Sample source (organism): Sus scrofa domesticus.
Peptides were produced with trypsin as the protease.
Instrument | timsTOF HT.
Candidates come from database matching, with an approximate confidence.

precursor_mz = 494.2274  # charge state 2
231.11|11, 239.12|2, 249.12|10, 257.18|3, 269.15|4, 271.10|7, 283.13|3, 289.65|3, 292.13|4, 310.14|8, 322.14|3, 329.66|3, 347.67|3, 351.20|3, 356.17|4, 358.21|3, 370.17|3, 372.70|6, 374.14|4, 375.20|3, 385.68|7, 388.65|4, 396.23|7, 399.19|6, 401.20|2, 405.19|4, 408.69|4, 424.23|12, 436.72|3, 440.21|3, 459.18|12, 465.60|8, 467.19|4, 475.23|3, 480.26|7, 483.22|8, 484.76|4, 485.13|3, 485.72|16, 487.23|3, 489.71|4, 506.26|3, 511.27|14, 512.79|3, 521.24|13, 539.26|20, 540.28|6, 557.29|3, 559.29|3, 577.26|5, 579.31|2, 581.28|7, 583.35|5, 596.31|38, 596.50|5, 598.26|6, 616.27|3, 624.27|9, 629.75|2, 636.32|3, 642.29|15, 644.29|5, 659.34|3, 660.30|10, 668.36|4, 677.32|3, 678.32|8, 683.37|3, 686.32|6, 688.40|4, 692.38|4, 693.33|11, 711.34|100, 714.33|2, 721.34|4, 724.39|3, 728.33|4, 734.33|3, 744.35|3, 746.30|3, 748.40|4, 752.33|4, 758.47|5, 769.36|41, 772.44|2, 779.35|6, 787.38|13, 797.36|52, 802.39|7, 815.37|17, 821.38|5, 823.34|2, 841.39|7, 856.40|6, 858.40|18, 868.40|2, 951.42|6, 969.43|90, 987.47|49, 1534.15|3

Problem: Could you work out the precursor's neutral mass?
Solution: The neutral mass is 986.440 Da, from (m/z − 1.00728) × 2.

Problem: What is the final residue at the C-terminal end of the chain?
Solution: It is glycine (G).

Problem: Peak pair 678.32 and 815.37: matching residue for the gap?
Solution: For a gap of 137.05, the match is histidine (H), with residue mass 137.06.

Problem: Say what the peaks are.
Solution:
- 310.14: y3 +HPG
- 596.31: y6 +GKT
- 711.34: y7 +D
- 356.17: y7++
- 858.40: y8 +F
- 577.26: b5
- 678.32: b6 +T
- 815.37: b7 +H
- 289.65: y6-H2O++
- 693.33: y7-H2O
- 347.67: y7-NH3++
- 841.39: y8-NH3
- 374.14: b3-H2O
- 660.30: b6-H2O
- 797.36: b7-H2O
- 399.19: b7-H2O++
- 485.72: precursor-NH3++
- 424.23: internal GKTH

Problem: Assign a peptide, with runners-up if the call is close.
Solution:
1. EFDGKTHPG (99%)

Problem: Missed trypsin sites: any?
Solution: 1 altogether: after K5.

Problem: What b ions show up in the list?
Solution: b5, b6 and b7.